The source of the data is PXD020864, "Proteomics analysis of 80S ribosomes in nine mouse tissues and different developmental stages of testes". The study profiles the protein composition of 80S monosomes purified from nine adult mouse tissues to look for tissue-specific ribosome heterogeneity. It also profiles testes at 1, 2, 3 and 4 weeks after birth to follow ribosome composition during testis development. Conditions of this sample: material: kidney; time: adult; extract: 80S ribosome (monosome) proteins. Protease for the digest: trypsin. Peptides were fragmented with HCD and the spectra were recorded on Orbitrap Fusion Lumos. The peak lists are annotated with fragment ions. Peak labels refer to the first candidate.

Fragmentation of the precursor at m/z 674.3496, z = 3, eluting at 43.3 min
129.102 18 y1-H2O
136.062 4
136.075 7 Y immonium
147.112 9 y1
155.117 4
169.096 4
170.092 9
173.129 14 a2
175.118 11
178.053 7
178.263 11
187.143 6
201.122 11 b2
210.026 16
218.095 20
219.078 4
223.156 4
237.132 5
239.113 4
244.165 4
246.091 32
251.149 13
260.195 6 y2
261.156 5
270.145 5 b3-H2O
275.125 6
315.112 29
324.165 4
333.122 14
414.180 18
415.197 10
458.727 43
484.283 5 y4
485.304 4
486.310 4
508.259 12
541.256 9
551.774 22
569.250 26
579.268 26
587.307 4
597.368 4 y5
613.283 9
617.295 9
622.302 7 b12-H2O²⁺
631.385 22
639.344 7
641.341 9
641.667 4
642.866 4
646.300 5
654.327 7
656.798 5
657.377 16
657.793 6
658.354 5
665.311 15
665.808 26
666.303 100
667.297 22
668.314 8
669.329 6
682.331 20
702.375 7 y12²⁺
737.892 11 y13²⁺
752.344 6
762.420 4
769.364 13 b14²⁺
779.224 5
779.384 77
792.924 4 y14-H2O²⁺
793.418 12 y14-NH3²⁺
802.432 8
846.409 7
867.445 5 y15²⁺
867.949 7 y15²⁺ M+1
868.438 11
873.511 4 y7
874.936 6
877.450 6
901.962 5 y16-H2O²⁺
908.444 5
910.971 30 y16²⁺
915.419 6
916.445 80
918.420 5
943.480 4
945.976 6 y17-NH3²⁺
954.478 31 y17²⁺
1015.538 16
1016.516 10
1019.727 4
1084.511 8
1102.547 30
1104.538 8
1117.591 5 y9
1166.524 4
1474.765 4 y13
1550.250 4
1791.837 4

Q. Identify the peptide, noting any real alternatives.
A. LSSMQAGTKEDLYLHSLK
Assignment confidence: very strong
Probable co-eluting peptide: NMSVHLSPC[+57.0215]FR/2 at m/z 674.32, with 175.12 is y1; 246.09 is b2; 333.12 is b3; 569.25 is b5; 579.27 is y4; 666.30 is y5; 682.33 is b6; 779.38 is y6; 916.45 is y7